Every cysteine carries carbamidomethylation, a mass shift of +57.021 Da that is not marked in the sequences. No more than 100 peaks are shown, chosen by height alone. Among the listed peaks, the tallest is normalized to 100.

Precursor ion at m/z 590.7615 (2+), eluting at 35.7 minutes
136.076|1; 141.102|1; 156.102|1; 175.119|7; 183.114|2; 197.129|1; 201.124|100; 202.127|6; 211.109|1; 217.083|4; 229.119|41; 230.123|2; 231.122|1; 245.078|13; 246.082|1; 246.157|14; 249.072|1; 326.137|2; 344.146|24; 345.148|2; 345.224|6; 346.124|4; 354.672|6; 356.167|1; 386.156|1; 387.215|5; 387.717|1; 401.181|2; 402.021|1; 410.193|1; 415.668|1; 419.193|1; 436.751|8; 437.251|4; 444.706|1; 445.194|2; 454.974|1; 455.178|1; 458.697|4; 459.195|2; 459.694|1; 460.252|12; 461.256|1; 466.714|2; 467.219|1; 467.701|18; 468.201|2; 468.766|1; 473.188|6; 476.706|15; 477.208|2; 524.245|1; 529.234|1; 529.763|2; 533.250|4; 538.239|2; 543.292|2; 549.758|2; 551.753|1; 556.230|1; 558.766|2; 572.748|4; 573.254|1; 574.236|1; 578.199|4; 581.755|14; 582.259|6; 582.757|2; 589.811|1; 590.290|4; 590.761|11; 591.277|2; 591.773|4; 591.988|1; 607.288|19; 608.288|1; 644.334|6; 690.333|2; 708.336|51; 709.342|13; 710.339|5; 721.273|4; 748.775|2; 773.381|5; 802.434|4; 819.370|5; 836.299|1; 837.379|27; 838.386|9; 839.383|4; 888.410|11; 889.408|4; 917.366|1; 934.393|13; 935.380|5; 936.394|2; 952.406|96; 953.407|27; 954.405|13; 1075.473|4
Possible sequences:
* DLDETM[Oxidation]DVAR | secure
Mass error: +0.6 ppm
Share of listed intensity explained: 88%
Protein match: Signal transducer and activator of transcription 5A (STAT5A, P42229)
Position in protein: 753-762
Protein's organism: Homo sapiens
Residues the ladder does not order: none
Peak identities: 201.124 a(2), 952.406 y(8), 708.336 y(6), 229.119 b(2), 953.407 y(8) iso1, 837.379 y(7), 344.146 b(3), 607.288 y(5), 467.701 y(8)-H2O^2, 476.706 y(8)^2, 246.157 y(2), 581.755 precursor-H2O^2, 954.405 y(8) iso2, 245.078 int DE, 709.342 y(6) iso1, 934.393 y(8)-H2O, 460.252 y(4), 590.761 precursor^2, 888.410 y(8)-CH4SO, 838.386 y(7) iso1, 175.119 y(1), 473.188 b(4), 202.127 a(2) iso1, 644.334 y(6)-CH4SO, 582.259 precursor-H2O^2 iso1, 345.224 y(3), 354.672 y(6)^2, 710.339 y(6) iso2, 819.370 y(7)-H2O, 773.381 y(7)-CH4SO, 346.124 int DET, 889.408 y(8)-CH4SO iso1, 533.250 y(9)^2, 721.273 b(6), 839.383 y(7) iso2, 217.083 int DE-CO, 468.201 y(8)-H2O^2 iso1, 345.148 b(3) iso1, 582.757 precursor-H2O^2 iso2, 230.123 b(2) iso1, 558.766 precursor-CH4SO^2, 445.194 a(4), 477.208 y(8)^2 iso1, 326.137 b(3)-H2O, 543.292 y(5)-CH4SO, 574.236 b(5), 419.193 y(7)^2, 524.245 y(9)-H2O^2, 917.366 b(8)-H2O, 461.256 y(4) iso1, 608.288 y(5) iso1, 556.230 b(5)-H2O, 836.299 b(7), 455.178 b(4)-H2O, 444.706 y(8)-CH4SO^2, 211.109 b(2)-H2O, 246.082 int DE iso1

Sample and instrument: The sample comes from Homo sapiens. Precursor fragmentation: HCD.